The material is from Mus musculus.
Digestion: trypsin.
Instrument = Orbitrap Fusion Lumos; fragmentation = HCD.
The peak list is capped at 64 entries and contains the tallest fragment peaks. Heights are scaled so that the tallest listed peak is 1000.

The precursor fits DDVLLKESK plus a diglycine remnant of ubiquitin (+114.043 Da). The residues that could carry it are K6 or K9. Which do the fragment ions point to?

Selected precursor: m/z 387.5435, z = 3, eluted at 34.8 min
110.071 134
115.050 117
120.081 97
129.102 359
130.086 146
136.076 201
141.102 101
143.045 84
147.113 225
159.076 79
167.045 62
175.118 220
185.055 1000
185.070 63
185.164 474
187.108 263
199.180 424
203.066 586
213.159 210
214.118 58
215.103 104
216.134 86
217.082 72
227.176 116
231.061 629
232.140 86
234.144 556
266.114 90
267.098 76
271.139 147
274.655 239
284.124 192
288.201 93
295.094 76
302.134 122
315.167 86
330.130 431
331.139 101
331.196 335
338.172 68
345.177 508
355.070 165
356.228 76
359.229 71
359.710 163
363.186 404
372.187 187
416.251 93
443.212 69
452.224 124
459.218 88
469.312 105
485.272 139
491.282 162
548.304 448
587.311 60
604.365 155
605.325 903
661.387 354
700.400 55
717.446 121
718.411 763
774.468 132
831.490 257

The ion evidence from y(1) at 147.113, y(2) at 234.144 and y(3) at 363.186 matches a modified K6 and not a modification on K9. The peptide is DDVLLK[GG]ESK, with the modification on K6.

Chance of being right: 0.99
What each peak is:
m/z 129.102: y(1)-H2O
m/z 130.086: y(1)-NH3
m/z 147.113: y(1)
m/z 185.164: VL-CO internal
m/z 187.108: DV-CO internal
m/z 199.180: LL-CO internal
m/z 203.066: a(2)
m/z 213.159: VL internal
m/z 215.103: DV internal
m/z 216.134: y(2)-H2O
m/z 217.082: ES internal
m/z 227.176: LL internal
m/z 231.061: b(2)
m/z 234.144: y(2)
m/z 302.134: a(3)
m/z 330.130: b(3)
m/z 345.177: y(3)-H2O
m/z 356.228: LK[GG] internal
m/z 359.710: y(5)++
m/z 363.186: y(3)
m/z 372.187: K[GG]E internal
m/z 416.251: y(6)++
m/z 443.212: b(4)
m/z 459.218: K[GG]ES internal
m/z 469.312: LLK[GG] internal
m/z 485.272: LK[GG]E internal
m/z 587.311: y(4)-H2O
m/z 605.325: y(4)
m/z 700.400: y(5)-H2O
m/z 718.411: y(5)
m/z 831.490: y(6)